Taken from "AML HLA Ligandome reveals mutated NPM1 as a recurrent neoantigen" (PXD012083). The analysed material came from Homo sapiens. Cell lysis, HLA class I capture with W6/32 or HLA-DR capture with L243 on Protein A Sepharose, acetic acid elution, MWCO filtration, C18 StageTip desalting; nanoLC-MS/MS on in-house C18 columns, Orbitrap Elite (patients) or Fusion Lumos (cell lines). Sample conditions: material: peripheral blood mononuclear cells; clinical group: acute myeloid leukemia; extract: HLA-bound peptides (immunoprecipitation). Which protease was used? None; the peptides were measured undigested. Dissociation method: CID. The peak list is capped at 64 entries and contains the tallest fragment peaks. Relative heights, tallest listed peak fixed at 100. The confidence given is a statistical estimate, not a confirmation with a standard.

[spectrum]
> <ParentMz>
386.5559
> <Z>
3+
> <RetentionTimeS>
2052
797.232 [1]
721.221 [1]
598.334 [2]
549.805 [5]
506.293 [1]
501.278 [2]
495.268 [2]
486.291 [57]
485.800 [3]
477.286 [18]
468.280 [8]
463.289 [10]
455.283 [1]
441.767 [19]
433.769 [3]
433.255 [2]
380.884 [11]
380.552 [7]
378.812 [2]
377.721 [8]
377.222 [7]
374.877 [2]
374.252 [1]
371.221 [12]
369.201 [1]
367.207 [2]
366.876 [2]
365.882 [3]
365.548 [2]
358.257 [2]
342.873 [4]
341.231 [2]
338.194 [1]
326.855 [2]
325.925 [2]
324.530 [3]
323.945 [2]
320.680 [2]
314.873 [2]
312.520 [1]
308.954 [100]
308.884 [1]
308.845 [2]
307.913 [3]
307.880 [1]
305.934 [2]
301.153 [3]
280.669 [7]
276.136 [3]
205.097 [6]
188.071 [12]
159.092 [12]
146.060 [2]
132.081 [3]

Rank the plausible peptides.
RLAQERKAW
Match confidence: 99%
Alternative assignments: none

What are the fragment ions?
159.092 (imm(W)), 205.097 (y1), 276.136 (y2), 280.669 (y4²⁺), 341.231 (b3), 369.201 (b6-NH3²⁺), 377.721 (b6²⁺), 380.552 (prec-H2O³⁺), 380.884 (prec-NH3³⁺), 433.255 (b7-NH3²⁺), 441.767 (b7²⁺), 468.280 (b8-H2O²⁺), 477.286 (b8²⁺), 501.278 (y8²⁺), 598.334 (b5)

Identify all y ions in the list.
y1, y2, y4 and y8.

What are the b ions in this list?
b3, b5, b6, b7 and b8.